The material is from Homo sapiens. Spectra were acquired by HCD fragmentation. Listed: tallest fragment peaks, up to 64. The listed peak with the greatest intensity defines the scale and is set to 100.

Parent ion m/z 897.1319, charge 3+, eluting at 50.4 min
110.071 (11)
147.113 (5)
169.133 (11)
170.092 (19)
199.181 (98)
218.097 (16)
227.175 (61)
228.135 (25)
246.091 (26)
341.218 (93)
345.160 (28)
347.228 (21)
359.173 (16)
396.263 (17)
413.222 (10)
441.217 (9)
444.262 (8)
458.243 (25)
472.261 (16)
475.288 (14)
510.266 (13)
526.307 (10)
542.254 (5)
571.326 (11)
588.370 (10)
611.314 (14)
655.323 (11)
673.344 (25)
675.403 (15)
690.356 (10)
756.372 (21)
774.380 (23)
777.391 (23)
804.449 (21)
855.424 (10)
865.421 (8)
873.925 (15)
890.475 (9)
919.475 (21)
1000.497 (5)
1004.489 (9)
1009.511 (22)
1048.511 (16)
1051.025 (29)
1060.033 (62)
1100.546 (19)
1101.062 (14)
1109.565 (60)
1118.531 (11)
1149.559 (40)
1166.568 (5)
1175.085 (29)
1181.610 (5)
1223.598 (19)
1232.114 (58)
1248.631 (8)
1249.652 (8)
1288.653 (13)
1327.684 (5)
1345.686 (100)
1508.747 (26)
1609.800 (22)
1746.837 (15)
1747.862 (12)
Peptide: ILNMVTGTIHTYPVTEDESLQSLK 99%
Modifications: none | Formula: C118H193N29O40S | Explained intensity: 82% | Bond coverage: 20 of 23 | Protein match: Inhibitor of nuclear factor kappa-B kinase subunit beta (IKBKB, O14920)
Identified fragments:
Imm-H	110.071
y1	147.113
a2	199.181
NM-CO internal	218.097
b2	227.175
LN internal	228.135
NM internal	246.091
b3	341.218
NMV internal	345.160
y3	347.228
LNM internal	359.173
a4	444.262
LNMV internal	458.243
b4	472.261
y4	475.288
b5	571.326
y5	588.370
y12^2+	673.344
y6	675.403
y7	804.449
y15-NH3^2+	865.421
y15^2+	873.925
y8	919.475
y18-H2O^2+	1000.497
y18^2+	1009.511
y9	1048.511
y19-H2O^2+	1051.025
y19^2+	1060.033
y20-H2O^2+	1100.546
y20-NH3^2+	1101.062
y20^2+	1109.565
y10	1149.559
y21-NH3^2+	1166.568
y21^2+	1175.085
y22-NH3^2+	1223.598
y22^2+	1232.114
y11	1248.631
y23^2+	1288.653
b12-NH3	1327.684
y12	1345.686
y13	1508.747
y14	1609.800
y15	1746.837